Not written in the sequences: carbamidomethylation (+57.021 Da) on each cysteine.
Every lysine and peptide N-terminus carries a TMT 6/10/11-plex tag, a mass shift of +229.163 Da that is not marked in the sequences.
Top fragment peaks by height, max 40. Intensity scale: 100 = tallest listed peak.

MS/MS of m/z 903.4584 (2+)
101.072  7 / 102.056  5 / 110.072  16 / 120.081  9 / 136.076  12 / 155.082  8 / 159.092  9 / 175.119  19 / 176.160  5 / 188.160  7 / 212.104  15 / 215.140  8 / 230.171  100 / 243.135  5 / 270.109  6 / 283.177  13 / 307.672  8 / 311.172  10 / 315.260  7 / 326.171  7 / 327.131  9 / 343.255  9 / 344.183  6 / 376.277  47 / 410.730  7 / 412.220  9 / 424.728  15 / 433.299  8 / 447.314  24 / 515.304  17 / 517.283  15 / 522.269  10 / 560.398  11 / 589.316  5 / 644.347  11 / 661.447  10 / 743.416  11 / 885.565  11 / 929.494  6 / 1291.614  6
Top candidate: LGDEVWMQVTGGER
Posterior probability: 90%
Next best: n/a
Formula: C75[13C]4H125N20[15N]O25S | Monoisotopic mass: 1804.8981 Da | Intensity explained: 40% | Bonds covered: 6 of 13 | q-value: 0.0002 | Neutral mass: 1804.902 Da | Residues whose order the peaks leave open: G2-D3, M7-E13
Matched peaks: 175.119 y1+ | 1291.614 y11+ | 343.255 b1+ | 515.304 b3+ | 644.347 b4+ | 743.416 b5+ | 929.494 b6+ | 315.260 a1+ | 101.072 Q immonium | 102.056 E immonium | 159.092 W immonium | 230.171 whole tag

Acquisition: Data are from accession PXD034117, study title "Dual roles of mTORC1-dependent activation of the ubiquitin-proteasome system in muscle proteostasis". organism=Mus musculus. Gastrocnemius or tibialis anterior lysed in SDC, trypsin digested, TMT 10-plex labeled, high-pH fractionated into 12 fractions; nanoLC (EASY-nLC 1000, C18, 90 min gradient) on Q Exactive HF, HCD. Cleaved with trypsin. Instrument for these spectra: Q Exactive HF.